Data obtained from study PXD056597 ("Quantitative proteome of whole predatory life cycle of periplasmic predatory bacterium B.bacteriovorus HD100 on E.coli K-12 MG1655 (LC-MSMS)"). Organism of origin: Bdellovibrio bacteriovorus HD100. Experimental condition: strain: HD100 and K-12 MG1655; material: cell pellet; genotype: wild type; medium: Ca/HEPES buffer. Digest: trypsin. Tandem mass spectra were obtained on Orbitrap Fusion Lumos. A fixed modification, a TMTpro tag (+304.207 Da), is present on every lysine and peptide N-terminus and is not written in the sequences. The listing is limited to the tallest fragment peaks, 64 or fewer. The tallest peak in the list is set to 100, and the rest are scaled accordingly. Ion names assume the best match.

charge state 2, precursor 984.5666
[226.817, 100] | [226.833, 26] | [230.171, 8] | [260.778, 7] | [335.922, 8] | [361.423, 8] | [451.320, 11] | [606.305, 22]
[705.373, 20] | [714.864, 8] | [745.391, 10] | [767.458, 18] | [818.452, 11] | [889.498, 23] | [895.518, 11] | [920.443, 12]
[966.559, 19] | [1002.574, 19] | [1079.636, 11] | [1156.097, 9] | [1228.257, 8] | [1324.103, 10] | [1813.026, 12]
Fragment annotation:
* 451.320 = y1
* 767.458 = y5
* 895.518 = y6
* 966.559 = y7
* 1079.636 = y8
* 606.305 = b3
* 705.373 = b4
* 818.452 = b5
* 889.498 = b6
* 1002.574 = b7
ID: GEDVLAIAQTGTGK 99%
Molecular formula: C73[13C]14H148N18[15N]4O28
Calculated monoisotopic mass: 1967.1185 Da
Mass error: +0.1 ppm
Bond coverage: 8 of 13
Observed mass: 1967.119 Da
Residues whose order the peaks leave open: G1-D3, T10-G13